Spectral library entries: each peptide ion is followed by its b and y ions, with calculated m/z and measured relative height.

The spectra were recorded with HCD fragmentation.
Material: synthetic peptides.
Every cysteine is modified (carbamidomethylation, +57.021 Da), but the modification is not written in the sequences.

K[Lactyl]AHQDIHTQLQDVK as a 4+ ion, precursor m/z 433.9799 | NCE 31
137.078 2 b3³⁺
147.113 76 y1
205.113 13 b3²⁺
246.181 100 y2
269.143 3 b4²⁺
272.160 10 b2
301.487 2 b7³⁺
301.679 1 y5²⁺
326.656 7 b5²⁺
335.170 3 b8³⁺
361.205 19 y9³⁺
361.208 19 y3
377.856 14 b9³⁺
409.219 15 b3
451.728 19 b7²⁺
458.237 5 b11³⁺
484.762 3 y8²⁺
487.920 1 y12³⁺
489.267 9 y4
502.251 21 b8²⁺
511.599 12 y13³⁺
537.278 3 b4
566.281 35 b9²⁺
598.817 1 y10²⁺
602.351 16 y5
622.823 22 b10²⁺
652.305 13 b5
662.846 2 y11²⁺
686.852 7 b11²⁺
730.409 3 y6
731.376 1 y12²⁺
744.365 5 b12²⁺
765.389 17 b6
766.894 1 y13²⁺
831.457 2 y7
902.448 5 b7
968.516 2 y8
1003.496 1 b8
1131.554 1 b9

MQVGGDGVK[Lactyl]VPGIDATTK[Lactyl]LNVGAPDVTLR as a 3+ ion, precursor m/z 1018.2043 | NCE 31
175.119 49 y1
260.106 52 b2
288.203 19 y2
359.175 5 b3
389.251 9 y3
416.196 12 b4
488.319 35 y4
645.266 8 b7
700.399 88 y6
713.356 7 b14²⁺
744.334 10 b8
771.436 50 y7
828.457 100 y8
849.922 7 b17²⁺
927.526 19 y9
928.510 10 y17²⁺
944.451 22 b9
1005.547 10 y19²⁺
1041.569 59 y10
1043.519 45 b10
1154.653 29 y11
1332.681 3 b26²⁺
1455.817 3 y13
1496.741 3 b15
1556.864 15 y14
1627.901 8 y15
1742.928 6 y16

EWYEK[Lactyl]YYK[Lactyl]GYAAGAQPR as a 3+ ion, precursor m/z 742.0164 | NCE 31
175.119 82 y1
272.172 45 y2
316.129 20 b2
471.267 18 y4
486.211 1 b6²⁺
528.289 55 y5
599.326 100 y6
670.363 59 y7
696.311 6 b9²⁺
808.351 13 b5
833.426 17 y8
877.391 4 b13²⁺
890.448 72 y9
971.415 25 b6
1025.465 11 b16²⁺
1090.564 24 y10
1134.478 2 b7

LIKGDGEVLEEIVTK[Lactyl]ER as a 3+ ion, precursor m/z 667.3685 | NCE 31
175.119 71 y1
227.175 24 b2
252.642 2 y3²⁺
303.166 13 y4²⁺
304.162 22 y2
352.701 27 y5²⁺
357.195 14 b7²⁺
412.292 2 b4
504.278 35 y3
527.319 15 b5
527.793 15 b10²⁺
592.314 4 b11²⁺
605.325 98 y4
704.394 100 y5
713.383 40 b7
748.914 4 b14²⁺
812.451 52 b8
817.478 35 y6
887.465 7 y15²⁺
913.493 7 b16²⁺
925.535 13 b9
946.520 26 y7
1054.578 17 b10
1075.563 38 y8
1183.620 35 b11
1188.647 3 y9
1296.705 5 b12

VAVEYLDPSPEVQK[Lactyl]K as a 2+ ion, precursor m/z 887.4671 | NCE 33
147.113 3 y1
171.113 31 b2
270.181 16 b3
347.229 12 y2
399.224 14 b4
475.287 12 y3
492.772 2 y8²⁺
550.285 1 y9²⁺
562.287 7 b5
574.356 10 y4
675.371 2 b6
703.398 1 y5
790.398 2 b7
800.451 35 y6
887.483 18 y7
984.536 100 y8
1099.563 29 y9
1212.647 15 y10
1375.710 11 y11
1504.753 5 y12
1603.821 1 y13

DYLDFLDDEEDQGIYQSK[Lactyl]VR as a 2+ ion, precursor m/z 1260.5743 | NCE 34
175.119 58 y1
274.187 30 y2
279.098 62 b2
392.182 29 b3
474.303 16 y3
507.209 33 b4
561.336 60 y4
654.277 19 b5
689.394 36 y5
852.457 100 y6
965.541 19 y7
1022.563 66 y8
1150.621 52 y9
1265.648 39 y10
1394.691 30 y11
1523.734 15 y12
1638.761 21 y13
1753.787 46 y14
1866.872 17 y15

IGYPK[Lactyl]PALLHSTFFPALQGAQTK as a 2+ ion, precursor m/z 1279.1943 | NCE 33
147.113 9 y1
248.160 30 y2
334.176 18 b3
376.219 13 y3
447.256 20 y4
504.278 54 y5
631.345 23 b5
632.336 28 y6
745.420 19 y7
913.510 100 y9
964.025 30 y18²⁺
1060.579 35 y10
1112.610 35 y20²⁺
1162.662 17 b10
1207.647 24 y11
1308.695 14 y12
1395.727 52 y13
1532.786 43 y14
1644.878 24 b14
1645.870 26 y15
1927.044 41 y18

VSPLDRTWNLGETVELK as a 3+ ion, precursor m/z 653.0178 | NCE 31
147.113 47 y1
187.108 100 b2
260.197 55 y2
284.160 5 b3
295.181 1 y5²⁺
385.214 14 b7²⁺
389.239 13 y3
397.245 6 b4
444.755 4 y8²⁺
488.308 11 y4
589.356 25 y5
620.328 5 b11²⁺
718.398 11 y6
723.391 8 y12²⁺
775.420 60 y7
780.904 34 y13²⁺
784.907 1 b14²⁺
837.446 28 y14²⁺
885.973 71 y15²⁺
888.504 15 y8
929.489 14 y16²⁺
955.500 3 b8
1002.547 8 y9
1069.542 5 b9
1368.691 1 b12